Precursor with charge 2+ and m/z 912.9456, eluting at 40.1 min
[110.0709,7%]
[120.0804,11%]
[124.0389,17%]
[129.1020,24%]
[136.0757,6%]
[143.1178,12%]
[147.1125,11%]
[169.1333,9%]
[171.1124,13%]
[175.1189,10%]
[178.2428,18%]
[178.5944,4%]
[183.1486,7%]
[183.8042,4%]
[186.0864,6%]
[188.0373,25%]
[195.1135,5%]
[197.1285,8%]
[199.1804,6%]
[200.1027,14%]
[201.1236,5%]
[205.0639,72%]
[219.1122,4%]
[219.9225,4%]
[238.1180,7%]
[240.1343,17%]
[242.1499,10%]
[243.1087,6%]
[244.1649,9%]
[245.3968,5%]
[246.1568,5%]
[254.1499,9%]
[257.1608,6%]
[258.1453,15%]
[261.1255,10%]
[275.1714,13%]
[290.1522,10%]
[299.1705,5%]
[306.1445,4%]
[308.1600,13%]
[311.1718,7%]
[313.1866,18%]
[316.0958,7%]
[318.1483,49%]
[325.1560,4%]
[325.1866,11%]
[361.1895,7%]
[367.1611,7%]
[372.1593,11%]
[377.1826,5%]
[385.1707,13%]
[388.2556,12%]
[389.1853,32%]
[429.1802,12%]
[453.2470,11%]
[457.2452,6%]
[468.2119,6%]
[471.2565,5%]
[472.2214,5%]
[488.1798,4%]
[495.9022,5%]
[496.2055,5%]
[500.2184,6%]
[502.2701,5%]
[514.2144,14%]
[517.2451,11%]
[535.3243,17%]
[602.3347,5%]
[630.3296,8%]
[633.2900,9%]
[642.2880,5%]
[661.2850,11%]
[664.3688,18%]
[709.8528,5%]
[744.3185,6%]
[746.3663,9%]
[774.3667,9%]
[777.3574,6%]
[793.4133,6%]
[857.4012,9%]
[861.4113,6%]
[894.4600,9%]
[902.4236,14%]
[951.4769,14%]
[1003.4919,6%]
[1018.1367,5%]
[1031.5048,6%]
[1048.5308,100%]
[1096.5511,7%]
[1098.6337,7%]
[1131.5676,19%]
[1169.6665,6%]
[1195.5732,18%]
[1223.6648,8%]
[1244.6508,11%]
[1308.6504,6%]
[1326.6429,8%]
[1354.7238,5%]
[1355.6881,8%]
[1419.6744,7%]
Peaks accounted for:
147.11 y1 +K
275.17 y2 +Q
388.26 y3 +L
535.32 y4 +F
664.37 y5 +E
793.41 y6 +E
894.46 y7 +T
951.48 y8 +G
1048.53 y9 +P
1195.57 y10 +M(+15.99)
1308.65 y11 +I
205.06 b2 +GM(+15.99)
318.15 b3 +L
389.19 b4 +A
517.25 b5 +Q
630.33 b6 +I
777.36 b7 +M(+15.99)
129.10 y1-H2O
257.16 y2-H2O
258.15 y2-NH3
1031.50 y9-NH3
1131.57 y10-CH4SO
1244.65 y11-CH4SO
1419.67 y12-NH3
709.85 y12-H2O++
254.15 b3-CH4SO
325.19 b4-CH4SO
453.25 b5-CH4SO
500.22 b5-NH3
290.15 a3
361.19 a4
602.33 a6
200.10 int. AQ
242.15 int. QI
261.13 int. M(+15.99)L
313.19 int. LAQ
385.17 int. PGTE
514.21 int. PGTEE
661.29 int. PGTEEF
120.08 F immonium
Peptide call: GM(+15.99)LAQIM(+15.99)PGTEEFLQK
Certainty: 99%
Modifications: oxidation on M2 and oxidation on M7 | Formula: C79H129N19O26S2 | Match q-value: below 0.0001 | Source protein: Tyrosine--tRNA ligase (tyrS, A0A2D3LHY2) | Position in protein: 12-27 | Species: Prevotella intermedia

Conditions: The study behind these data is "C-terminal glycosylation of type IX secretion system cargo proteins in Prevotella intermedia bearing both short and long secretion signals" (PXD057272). The sample originates from Prevotella intermedia ATCC 25611 = DSM 20706. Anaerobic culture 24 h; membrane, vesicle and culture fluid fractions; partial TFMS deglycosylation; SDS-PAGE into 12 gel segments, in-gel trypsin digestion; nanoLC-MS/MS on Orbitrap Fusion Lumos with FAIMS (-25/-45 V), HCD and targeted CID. The sample: strain: ATCC 25611; medium: brain-heart infusion and tryptic soy broth with hemin, vitamin K and cysteine; time: 24 h growth. Cleaved with trypsin. The experiment used Orbitrap Fusion Lumos as its mass spectrometer.